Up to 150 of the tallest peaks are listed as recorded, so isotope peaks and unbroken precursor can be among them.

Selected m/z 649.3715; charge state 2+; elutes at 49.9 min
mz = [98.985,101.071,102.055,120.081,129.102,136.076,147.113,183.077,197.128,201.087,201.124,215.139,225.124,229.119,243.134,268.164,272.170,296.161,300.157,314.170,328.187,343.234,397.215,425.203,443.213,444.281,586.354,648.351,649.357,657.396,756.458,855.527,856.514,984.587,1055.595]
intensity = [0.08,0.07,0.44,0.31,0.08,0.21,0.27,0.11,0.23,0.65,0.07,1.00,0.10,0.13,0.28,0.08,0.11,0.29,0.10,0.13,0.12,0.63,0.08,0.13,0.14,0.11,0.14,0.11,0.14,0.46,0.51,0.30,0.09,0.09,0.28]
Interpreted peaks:
y(1)+	147.113
y(3)+	343.234
y(4)+	444.281
y(6)+	586.354
y(7)+	657.396
y(8)+	756.458
y(9)+	855.527
y(11)+	1055.595
b(2)+	243.134
b(3)+	314.170
b(4)+	443.213
y(1)-H2O+	129.102
b(2)-H2O+	225.124
b(3)-H2O+	296.161
b(4)-H2O+	425.203
a(1)+	102.055
a(2)+	215.139
internal AE-H2O	183.077
internal PV	197.128
internal AE	201.087
internal EV-CO	201.124
internal EV	229.119
internal AEV	300.157
internal EVV	328.187
Candidate sequences:
1) ELAEVVAAATPVK | 0.99
Modified residues: none
Elemental formula: C58H100N14O19
Matched intensity: 83%
Bonds covered: 9 of 12
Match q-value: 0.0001
Precursor neutral mass: 1296.728 Da
Order not fixed by the main ion series: E1-L2, P11-V12

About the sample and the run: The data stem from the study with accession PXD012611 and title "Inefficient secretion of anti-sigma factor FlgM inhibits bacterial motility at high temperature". Species of origin: Escherichia coli. Sample details: run type: fraction series; material: cells; pool: peptides of all growth temperatures (37°C and 42°C); extract: high pH reversed-phase peptide fraction. The proteins had been digested by trypsin. Acquisition was done on Q Exactive.